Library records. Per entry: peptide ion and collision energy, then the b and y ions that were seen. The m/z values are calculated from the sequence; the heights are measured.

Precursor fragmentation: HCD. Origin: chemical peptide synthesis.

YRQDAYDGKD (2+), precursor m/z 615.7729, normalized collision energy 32
[912.385,100.0%] [b7]|[969.406,65.0%] [b8]|[797.358,35.0%] [b6]|[634.294,32.0%] [b5]|[563.257,30.0%] [b4]|[319.161,29.0%] [y3]|[262.140,15.0%] [y2]|[320.172,9.0%] [b2]|[434.188,7.0%] [y4]|[549.254,6.0%] [b9^2+]
[911.374,5.0%] [y8]|[597.251,4.0%] [y5]|[668.289,4.0%] [y6]|[448.230,3.0%] [b3]|[317.651,2.0%] [b5^2+]

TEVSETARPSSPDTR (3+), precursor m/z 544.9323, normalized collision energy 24
[701.850,100.0%] [y13^2+]|[652.315,55.0%] [y12^2+]|[231.098,39.0%] [b2]|[276.167,13.0%] [y2]|[544.278,9.0%] [y10^2+]|[608.799,8.0%] [y11^2+]|[330.166,6.0%] [b3]|[766.371,6.0%] [y14^2+]|[493.754,3.0%] [y9^2+]|[759.363,2.0%] [y7]
[417.198,1.0%] [b4]|[437.717,1.0%] [b8^2+]

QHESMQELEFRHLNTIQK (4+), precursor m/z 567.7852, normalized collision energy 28
[699.896,100.0%] [y11^2+]|[764.418,92.1%] [y12^2+]|[643.354,90.8%] [y10^2+]|[578.833,52.6%] [y9^2+]|[613.240,23.7%] [b5]|[466.933,21.1%] [y11^3+]|[828.447,19.7%] [y13^2+]|[147.113,18.4%] [y1]|[603.346,15.8%] [y5]|[472.551,14.5%] [b11^3+]
[275.171,11.8%] [y2]|[435.674,11.8%] [b7^2+]|[668.339,10.5%] [y16^3+]|[489.303,9.2%] [y4]|[509.947,9.2%] [y12^3+]|[625.324,9.2%] [y15^3+]|[870.341,9.2%] [b7]|[741.298,7.9%] [b6]|[482.199,5.3%] [b4]|[266.125,3.9%] [b2]
[388.255,3.9%] [y3]|[429.239,3.9%] [y10^3+]|[552.634,3.9%] [y13^3+]|[371.153,2.6%] [b6^2+]|[386.224,2.6%] [y9^3+]

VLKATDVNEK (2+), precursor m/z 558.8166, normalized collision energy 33
[776.378,100.0%] [y7]|[904.473,64.0%] [y8]|[452.740,54.0%] [y8^2+]|[705.341,36.0%] [y6]|[509.282,20.0%] [y9^2+]|[489.267,18.0%] [y4]|[147.113,17.0%] [y1]|[390.198,16.0%] [y3]|[604.294,12.0%] [y5]|[213.160,11.0%] [b2]
[412.292,10.0%] [b4]|[276.155,7.0%] [y2]|[1017.557,7.0%] [y9]|[628.366,3.0%] [b6]|[727.435,3.0%] [b7]|[513.340,2.0%] [b5]|[970.520,2.0%] [b9]

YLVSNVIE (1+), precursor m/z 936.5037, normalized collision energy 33
[277.155,100.0%] [b2]|[676.366,55.0%] [b6]|[577.298,44.0%] [b5]|[376.223,37.0%] [b3]|[261.145,24.0%] [y2]|[463.255,11.0%] [b4]|[789.451,4.0%] [b7]|[148.060,3.0%] [y1]

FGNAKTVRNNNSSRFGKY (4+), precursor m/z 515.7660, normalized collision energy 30
[516.266,100.0%] [b14^3+]|[638.329,33.0%] [y17^3+]|[626.994,29.0%] [b17^3+]|[182.081,21.0%] [y1]|[619.320,14.0%] [b6]|[557.629,10.0%] [y14^3+]|[581.308,9.0%] [y15^3+]|[771.892,8.0%] [y13^2+]|[205.097,6.0%] [b2]|[514.931,5.0%] [y13^3+]
[319.140,4.0%] [b3]|[584.296,4.0%] [b16^3+]|[835.940,3.0%] [y14^2+]|[390.177,2.0%] [b4]|[608.813,2.0%] [b11^2+]|[721.368,2.0%] [y12^2+]|[481.248,1.0%] [y12^3+]|[565.289,1.0%] [b15^3+]

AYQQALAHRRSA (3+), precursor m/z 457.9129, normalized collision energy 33
[569.315,100.0%] [y10^2+]|[505.286,55.0%] [y9^2+]|[441.257,26.0%] [y8^2+]|[235.108,14.0%] [b2]|[650.847,11.0%] [y11^2+]|[405.738,10.0%] [y7^2+]|[349.196,8.0%] [y6^2+]|[313.678,3.0%] [y5^2+]|[333.188,3.0%] [y3]|[363.166,2.0%] [b3]

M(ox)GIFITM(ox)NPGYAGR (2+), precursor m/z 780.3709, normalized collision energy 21
[982.441,100.0%] [y9]|[318.148,92.0%] [b3]|[1242.594,87.0%] [y11]|[620.315,44.0%] [y6]|[578.301,38.0%] [b5]|[1095.525,38.0%] [y10]|[465.217,33.0%] [b4]|[734.358,28.0%] [y7]|[303.178,25.0%] [y3]|[881.393,24.0%] [y8]
[940.427,20.0%] [b8]|[232.140,17.0%] [y2]|[621.800,15.0%] [y11^2+]|[205.064,11.0%] [b2]|[678.342,9.0%] [y12^2+]|[826.384,9.0%] [b7]|[1257.564,9.0%] [b11]|[679.348,8.0%] [b6]|[466.241,7.0%] [y4]|[1328.601,7.0%] [b12]
[175.119,2.0%] [y1]|[523.262,2.0%] [y5]|[548.266,2.0%] [y10^2+]|[1094.501,1.0%] [b10]

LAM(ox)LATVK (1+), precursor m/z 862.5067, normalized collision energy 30
[332.164,100.0%] [b3]|[347.229,87.0%] [y3]|[418.266,53.0%] [y4]|[531.350,35.0%] [y5]|[445.248,34.0%] [b4]|[516.285,32.0%] [b5]|[678.385,30.0%] [y6]|[617.333,28.0%] [b6]|[147.113,26.0%] [y1]|[246.181,20.0%] [y2]